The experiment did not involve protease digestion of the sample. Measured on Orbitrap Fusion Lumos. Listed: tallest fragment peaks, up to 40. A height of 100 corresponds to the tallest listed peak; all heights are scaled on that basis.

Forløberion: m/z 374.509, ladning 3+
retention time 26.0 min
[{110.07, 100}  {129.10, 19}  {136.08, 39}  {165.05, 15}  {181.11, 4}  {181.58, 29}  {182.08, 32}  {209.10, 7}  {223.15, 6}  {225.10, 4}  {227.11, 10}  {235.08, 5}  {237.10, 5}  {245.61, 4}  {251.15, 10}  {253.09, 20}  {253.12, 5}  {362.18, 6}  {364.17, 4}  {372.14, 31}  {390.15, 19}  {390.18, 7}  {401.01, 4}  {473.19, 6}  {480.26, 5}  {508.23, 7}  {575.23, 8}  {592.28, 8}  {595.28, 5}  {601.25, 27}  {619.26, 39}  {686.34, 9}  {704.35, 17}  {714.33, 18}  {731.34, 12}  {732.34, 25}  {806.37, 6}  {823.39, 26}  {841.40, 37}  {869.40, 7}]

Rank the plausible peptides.
HDHTQLHAY [very strong, 99%]

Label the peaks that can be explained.
immonium H at 110.07 | immonium Y at 136.08 | internal HA-CO at 181.11 | y1+ at 182.08 | internal HA at 209.10 | internal LH-CO at 223.15 | a2+ at 225.10 | b2-H2O+ at 235.08 | b4-H2O++ at 237.10 | internal LH at 251.15 | b2+ at 253.09 | y2+ at 253.12 | b3-H2O+ at 372.14 | b3+ at 390.15 | y3+ at 390.18 | b4-H2O+ at 473.19 | internal HTQL at 480.26 | b5-H2O+ at 601.25 | b5+ at 619.26 | a6+ at 704.35 | b6-H2O+ at 714.33 | b6+ at 732.34 | a7+ at 841.40 | b7+ at 869.40

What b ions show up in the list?
b2, b3, b5, b6 and b7.

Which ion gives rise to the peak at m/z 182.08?
The peak at m/z 182.08 is the ion y1+, which here means the last residue (Y), charge 1+.

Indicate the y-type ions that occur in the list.
y1, y2 and y3.